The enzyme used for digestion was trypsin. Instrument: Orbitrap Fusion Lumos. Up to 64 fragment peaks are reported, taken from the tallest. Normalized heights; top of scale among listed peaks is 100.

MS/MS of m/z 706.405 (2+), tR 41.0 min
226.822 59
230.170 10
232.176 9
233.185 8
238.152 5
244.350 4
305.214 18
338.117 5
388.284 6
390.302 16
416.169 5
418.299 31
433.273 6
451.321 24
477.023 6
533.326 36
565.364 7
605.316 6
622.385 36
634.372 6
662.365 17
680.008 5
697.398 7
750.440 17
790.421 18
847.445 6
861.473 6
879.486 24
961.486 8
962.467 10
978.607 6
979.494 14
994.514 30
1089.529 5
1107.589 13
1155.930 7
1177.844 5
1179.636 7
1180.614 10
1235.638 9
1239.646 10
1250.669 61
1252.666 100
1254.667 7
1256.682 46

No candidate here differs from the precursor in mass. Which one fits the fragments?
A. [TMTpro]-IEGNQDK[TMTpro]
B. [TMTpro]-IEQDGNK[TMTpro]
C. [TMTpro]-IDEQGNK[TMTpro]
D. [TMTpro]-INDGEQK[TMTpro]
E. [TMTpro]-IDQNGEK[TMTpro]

(C)
The counts of b and y ions that match are 4 for A, 8 for B, 12 for C, 4 for D and 6 for E.

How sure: 99%
Assignments: 533.326 [b2+]; 622.385 [y3+]; 418.299 [b1+]; 994.514 [y6+]; 879.486 [y5+]; 451.321 [y1+]; 305.214 [intact tag]; 790.421 [b4+]; 750.440 [y4+]; 662.365 [b3+]; 390.302 [a1+]; 961.486 [b6+]; 697.398 [p-H2O++]; 565.364 [y2+]; 847.445 [b5+]; 634.372 [a3+]; 861.473 [y5-H2O+]